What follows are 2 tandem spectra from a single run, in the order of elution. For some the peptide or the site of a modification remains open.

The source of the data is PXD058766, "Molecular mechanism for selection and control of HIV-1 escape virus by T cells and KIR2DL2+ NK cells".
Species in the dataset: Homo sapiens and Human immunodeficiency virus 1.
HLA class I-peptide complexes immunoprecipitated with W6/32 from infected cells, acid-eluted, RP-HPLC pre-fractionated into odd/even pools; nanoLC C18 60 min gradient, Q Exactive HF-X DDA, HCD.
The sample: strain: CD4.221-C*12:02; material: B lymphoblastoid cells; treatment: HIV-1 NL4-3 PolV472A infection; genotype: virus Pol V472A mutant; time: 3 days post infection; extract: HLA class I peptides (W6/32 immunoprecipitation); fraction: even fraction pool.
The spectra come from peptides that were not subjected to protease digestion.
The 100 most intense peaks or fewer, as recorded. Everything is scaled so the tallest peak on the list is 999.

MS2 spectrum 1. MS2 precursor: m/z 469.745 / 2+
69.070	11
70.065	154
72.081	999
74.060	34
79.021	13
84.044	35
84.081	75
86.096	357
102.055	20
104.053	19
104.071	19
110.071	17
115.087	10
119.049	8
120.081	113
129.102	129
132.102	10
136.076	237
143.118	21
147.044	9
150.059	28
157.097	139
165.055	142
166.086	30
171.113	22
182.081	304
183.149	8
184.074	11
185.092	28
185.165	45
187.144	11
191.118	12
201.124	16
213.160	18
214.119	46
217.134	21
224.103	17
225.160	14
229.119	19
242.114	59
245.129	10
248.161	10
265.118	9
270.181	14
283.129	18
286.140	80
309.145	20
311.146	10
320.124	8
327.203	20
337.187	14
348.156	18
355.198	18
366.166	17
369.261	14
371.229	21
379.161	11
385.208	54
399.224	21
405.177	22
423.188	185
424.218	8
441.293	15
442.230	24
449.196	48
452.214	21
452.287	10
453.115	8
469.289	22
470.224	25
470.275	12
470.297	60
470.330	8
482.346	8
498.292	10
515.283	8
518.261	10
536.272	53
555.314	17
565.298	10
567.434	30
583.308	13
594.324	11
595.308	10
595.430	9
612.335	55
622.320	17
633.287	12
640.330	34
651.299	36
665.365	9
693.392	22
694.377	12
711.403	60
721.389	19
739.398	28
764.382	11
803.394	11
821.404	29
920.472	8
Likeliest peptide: VGIDLGTTY
How sure: 0.98
Peak labels:
72.081 imm. V
74.060 imm. T
86.096 imm. L/I
129.102 a2
136.076 imm. Y
143.118 int. GI-CO
157.097 b2
171.113 int. GI
182.081 y1
201.124 int. ID-CO
229.119 int. ID
265.118 y2-H2O
270.181 b3
283.129 y2
286.140 int. GID
366.166 y3-H2O
385.208 b4
399.224 int. GIDL
423.188 y4-H2O
470.297 a5
498.292 b5
536.272 y5-H2O
555.314 b6
651.299 y6-H2O
739.398 b8-H2O
764.382 y7-H2O
821.404 y8-H2O

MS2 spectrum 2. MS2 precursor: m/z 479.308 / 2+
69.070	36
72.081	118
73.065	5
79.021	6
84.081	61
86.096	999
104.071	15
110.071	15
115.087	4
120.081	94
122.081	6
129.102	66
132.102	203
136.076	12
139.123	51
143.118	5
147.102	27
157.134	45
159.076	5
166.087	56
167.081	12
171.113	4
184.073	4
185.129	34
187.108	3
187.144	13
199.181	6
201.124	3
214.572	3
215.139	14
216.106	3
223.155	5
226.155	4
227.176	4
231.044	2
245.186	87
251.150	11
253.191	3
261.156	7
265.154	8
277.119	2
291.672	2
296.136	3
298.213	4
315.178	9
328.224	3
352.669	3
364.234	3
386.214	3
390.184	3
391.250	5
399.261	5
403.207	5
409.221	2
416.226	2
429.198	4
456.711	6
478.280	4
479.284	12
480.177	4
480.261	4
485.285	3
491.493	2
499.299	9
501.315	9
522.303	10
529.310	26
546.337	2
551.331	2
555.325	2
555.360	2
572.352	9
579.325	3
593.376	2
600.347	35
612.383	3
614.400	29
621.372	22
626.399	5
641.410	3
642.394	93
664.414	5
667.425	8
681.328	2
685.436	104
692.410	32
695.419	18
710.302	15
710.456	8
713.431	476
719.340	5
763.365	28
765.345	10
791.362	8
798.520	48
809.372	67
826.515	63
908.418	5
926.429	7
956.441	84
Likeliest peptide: SARTLLAIL
How sure: 0.70
Other possibilities: ARTLSAILL, 0.15
More than one peptide fits the precursor and some of the fragments.
Peak labels under the best match:
86.096 imm. L/I
132.102 y1
157.134 int. LA-CO
159.076 b2
185.129 int. LA
187.144 int. TL-CO
215.139 int. TL
227.176 y2-H2O
245.186 y2
298.213 y3-H2O
315.178 b3
328.224 int. TLL
399.261 int. TLLA
416.226 b4
501.315 a5
529.310 b5
614.400 a6
642.394 b6
685.436 a7
695.419 b7-H2O
713.431 b7
798.520 a8
826.515 b8